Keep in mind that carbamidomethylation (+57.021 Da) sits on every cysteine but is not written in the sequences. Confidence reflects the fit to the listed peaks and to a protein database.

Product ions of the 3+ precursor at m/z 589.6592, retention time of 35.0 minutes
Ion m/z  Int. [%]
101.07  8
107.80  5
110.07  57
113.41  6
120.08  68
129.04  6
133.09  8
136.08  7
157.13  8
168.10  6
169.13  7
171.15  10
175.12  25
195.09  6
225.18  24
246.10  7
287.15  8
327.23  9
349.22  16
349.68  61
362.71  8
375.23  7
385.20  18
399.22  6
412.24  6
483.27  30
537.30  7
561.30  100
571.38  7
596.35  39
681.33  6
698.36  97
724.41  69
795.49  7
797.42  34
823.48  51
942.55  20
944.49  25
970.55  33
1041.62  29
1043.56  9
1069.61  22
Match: (+43.01)-SRPVLQVFVHGESLR
Conf.: moderate
Neutral mass: 1765.956 Da
Labelled peaks:
mz,ion
175.12,y1
375.23,y3
561.30,y5
698.36,y6
349.68,y6 2+
797.42,y7
399.22,y7 2+
944.49,y8
1043.56,y9
287.15,b2
483.27,b4
596.35,b5
724.41,b6
362.71,b6 2+
823.48,b7
412.24,b7 2+
970.55,b8
1069.61,b9
681.33,y6-NH3
795.49,a7
942.55,a8
1041.62,a9
195.09,int HG
101.07,Imm-Q
110.07,Imm-H
120.08,Imm-F

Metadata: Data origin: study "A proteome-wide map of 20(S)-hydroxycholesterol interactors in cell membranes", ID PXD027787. Sampled organism(s): Mus musculus. The peptides come from proteins digested with trypsin. The data were collected using HCD fragmentation.